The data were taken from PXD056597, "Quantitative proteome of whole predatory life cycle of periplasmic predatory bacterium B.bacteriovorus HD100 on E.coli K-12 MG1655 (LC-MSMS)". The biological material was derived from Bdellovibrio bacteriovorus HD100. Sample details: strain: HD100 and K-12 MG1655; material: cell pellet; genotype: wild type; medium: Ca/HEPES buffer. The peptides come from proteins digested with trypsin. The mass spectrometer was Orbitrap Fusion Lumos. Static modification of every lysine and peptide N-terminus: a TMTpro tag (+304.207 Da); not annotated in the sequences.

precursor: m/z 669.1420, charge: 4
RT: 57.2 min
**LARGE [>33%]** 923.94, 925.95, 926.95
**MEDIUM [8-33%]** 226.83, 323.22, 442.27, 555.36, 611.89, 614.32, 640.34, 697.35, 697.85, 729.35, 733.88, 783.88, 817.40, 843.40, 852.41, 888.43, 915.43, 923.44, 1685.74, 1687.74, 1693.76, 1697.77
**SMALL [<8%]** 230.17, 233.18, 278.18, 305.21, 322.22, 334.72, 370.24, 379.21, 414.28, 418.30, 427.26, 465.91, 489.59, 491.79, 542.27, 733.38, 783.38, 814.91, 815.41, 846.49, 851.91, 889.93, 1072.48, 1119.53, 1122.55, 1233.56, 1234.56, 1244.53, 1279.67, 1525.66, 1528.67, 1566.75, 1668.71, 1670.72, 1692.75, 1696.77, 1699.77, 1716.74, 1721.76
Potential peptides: {"LHLANEPGSLDPNKQK": 0.90}
Molecular formula: C100[13C]21H200N26[15N]6O34; Theoretical neutral mass: 2672.5431 Da; Mass error: -1.6 ppm; Explained intensity: 8%; Backbone bonds with an ion: 7 of 15; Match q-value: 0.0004; Protein's organism: Bdellovibrio bacteriovorus; Order not fixed by the main ion series: P7-D11, P12-K16
Fragment matches: b(2)++ 278.18, tag ion 305.21, b(3)++ 334.72, b(4)++ 370.24, b(1) 418.30, b(5)++ 427.26, b(6)++ 491.79, b(2) 555.36, y(5)++ 611.89, y(10)++ 846.49